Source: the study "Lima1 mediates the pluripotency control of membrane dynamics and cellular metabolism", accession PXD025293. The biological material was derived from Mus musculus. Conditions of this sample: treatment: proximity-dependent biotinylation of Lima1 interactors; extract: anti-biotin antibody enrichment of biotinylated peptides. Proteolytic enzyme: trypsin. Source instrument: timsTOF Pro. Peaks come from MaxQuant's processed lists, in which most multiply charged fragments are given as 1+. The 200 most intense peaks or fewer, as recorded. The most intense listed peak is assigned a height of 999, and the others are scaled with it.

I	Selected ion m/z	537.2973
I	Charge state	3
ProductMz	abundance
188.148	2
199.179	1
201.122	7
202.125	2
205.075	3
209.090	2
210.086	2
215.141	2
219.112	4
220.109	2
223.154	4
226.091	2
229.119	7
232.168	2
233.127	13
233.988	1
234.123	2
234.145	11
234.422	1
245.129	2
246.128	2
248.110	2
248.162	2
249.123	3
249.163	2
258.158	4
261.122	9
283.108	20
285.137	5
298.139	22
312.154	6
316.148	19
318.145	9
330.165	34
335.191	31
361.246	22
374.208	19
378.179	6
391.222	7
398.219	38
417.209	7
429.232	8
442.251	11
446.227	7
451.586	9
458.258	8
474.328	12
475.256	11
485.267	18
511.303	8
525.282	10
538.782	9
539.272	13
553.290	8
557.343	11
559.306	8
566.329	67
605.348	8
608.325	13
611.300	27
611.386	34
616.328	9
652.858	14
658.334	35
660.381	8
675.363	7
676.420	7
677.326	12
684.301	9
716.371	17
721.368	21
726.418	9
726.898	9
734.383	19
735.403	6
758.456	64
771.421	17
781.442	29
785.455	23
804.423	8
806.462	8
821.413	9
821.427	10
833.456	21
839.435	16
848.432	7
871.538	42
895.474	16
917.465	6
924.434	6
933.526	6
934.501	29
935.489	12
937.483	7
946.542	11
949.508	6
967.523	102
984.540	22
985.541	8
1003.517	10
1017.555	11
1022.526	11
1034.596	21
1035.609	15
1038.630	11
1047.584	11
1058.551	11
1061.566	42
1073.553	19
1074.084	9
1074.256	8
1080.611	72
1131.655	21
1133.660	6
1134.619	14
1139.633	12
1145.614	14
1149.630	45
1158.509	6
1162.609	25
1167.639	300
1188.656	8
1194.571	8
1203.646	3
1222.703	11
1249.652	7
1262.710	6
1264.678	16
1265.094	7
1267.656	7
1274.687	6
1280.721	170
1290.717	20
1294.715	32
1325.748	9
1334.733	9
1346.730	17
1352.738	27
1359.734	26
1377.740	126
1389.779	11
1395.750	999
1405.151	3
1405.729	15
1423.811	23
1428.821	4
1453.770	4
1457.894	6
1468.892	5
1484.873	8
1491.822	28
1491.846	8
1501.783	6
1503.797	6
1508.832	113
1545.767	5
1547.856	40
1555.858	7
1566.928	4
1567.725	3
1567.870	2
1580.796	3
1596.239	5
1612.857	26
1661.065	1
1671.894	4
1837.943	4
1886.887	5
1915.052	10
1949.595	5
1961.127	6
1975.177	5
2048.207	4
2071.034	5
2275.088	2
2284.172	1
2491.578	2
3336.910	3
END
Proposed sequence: TIDIQSKYWKSIK (confidence 45%)
Observed mass: 1608.870 Da
Identified fragments: 1167.639 y9+ | 1280.721 y10+ | 1395.750 y11+ | 1508.832 y12+ | 330.165 b3+ | 658.334 b6+ | 1149.630 y9-H2O+ | 1262.710 y10-H2O+ | 1377.740 y11-H2O+ | 312.154 b3-H2O+ | 553.290 b5-H2O+ | 201.122 internal SI | 202.125 internal SI M+1